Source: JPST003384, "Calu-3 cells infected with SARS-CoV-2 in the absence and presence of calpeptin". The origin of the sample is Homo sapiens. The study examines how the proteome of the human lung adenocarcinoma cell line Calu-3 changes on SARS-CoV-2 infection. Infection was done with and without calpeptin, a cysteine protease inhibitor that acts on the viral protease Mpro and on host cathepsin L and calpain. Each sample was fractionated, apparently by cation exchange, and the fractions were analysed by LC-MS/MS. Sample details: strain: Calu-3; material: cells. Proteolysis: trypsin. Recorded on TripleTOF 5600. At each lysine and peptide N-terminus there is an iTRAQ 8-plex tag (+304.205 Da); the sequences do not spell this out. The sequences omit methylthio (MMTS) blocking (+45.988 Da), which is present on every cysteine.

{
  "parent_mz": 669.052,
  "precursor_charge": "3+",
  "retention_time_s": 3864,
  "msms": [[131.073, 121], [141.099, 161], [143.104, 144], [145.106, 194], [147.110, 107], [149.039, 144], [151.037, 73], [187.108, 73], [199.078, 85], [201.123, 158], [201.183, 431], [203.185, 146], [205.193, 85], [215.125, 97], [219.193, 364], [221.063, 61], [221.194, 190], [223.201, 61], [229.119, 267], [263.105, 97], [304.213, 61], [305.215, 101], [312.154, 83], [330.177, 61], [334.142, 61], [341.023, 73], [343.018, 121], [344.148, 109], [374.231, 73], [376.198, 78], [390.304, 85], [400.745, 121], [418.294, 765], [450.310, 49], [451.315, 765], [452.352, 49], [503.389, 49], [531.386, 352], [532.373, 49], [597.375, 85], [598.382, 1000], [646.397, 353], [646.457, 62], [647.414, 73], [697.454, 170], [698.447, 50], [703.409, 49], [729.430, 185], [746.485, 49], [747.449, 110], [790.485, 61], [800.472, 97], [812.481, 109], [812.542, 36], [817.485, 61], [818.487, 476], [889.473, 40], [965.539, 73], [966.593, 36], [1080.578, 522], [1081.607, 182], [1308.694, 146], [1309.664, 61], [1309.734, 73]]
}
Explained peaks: 451.315 y1, 598.382 y2, 697.454 y3, 812.481 y4, 418.294 b1, 531.386 b2, 646.397 b3, 747.449 b4, 818.487 b5, 965.539 b6, 1080.578 b7, 1308.694 b9, 729.430 b4-H2O, 800.472 b5-H2O, 390.304 a1, 503.389 a2, 201.123 LD-CO internal, 229.119 LD internal
First choice: LLDTAFDLDVFK (very strong)
Modified residues: only the fixed ones
Backbone bonds with an ion: 11 of 11
Source protein: 2-oxoglutarate dehydrogenase complex component E1 (OGDH, Q02218)
Measured neutral mass: 2004.134 Da
Order taken from the database: none